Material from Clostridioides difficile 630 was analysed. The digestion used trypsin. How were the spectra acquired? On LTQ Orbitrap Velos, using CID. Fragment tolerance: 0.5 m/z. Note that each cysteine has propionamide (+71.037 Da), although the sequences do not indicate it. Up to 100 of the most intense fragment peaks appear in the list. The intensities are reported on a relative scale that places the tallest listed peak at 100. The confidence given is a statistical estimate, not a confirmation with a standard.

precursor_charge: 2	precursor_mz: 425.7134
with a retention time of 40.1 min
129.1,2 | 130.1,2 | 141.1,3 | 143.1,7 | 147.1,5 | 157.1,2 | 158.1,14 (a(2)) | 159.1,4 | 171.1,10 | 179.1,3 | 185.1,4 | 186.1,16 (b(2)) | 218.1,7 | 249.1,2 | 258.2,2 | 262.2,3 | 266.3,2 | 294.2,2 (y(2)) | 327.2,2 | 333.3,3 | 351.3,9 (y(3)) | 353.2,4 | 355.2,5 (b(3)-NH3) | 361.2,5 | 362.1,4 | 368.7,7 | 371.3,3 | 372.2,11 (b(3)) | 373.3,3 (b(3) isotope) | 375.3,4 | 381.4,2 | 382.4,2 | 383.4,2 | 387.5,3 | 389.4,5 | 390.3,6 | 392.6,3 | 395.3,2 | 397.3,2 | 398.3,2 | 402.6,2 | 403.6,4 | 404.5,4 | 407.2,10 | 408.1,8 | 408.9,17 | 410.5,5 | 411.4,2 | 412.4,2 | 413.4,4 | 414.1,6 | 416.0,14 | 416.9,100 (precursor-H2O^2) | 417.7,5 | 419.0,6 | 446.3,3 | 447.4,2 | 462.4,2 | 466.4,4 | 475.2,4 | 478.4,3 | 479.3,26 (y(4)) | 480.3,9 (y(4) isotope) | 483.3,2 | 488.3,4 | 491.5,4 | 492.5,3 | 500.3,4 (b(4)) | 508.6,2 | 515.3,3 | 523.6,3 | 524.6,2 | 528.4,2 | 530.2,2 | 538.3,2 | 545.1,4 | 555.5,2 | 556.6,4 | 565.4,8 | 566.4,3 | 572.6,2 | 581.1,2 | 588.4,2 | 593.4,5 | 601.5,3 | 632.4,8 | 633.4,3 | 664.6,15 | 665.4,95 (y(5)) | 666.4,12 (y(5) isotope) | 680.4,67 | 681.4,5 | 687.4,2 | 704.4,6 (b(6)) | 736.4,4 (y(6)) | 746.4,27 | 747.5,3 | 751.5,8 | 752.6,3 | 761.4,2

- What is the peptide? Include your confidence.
  - NAWQGFK (99%)

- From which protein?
  Formate acetyltransferase (plfB, Q189V5), residues 2 to 8.

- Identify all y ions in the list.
  y2, y3, y4, y5 and y6.

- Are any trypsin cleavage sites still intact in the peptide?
  None.